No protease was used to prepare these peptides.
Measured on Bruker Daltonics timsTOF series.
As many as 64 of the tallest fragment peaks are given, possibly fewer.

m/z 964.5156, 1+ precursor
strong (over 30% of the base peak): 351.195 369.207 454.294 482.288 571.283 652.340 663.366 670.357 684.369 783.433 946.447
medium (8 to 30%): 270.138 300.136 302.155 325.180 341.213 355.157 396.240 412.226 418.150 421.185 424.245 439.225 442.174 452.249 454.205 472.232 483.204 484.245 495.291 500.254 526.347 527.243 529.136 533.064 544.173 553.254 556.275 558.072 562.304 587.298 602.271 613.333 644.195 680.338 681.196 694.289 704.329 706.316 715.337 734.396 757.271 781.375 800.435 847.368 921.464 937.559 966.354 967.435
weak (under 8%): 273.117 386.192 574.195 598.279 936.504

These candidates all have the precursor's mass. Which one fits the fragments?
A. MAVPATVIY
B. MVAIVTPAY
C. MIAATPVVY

Candidate A, MAVPATVIY.

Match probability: 0.99
Peak assignments:
495.29,y(4)
663.37,y(6)
302.16,b(3)
571.28,b(6)
670.36,b(7)
783.43,b(8)
452.25,b(5)-H2O
652.34,b(7)-H2O
369.21,internal VPAT
482.29,internal PATVI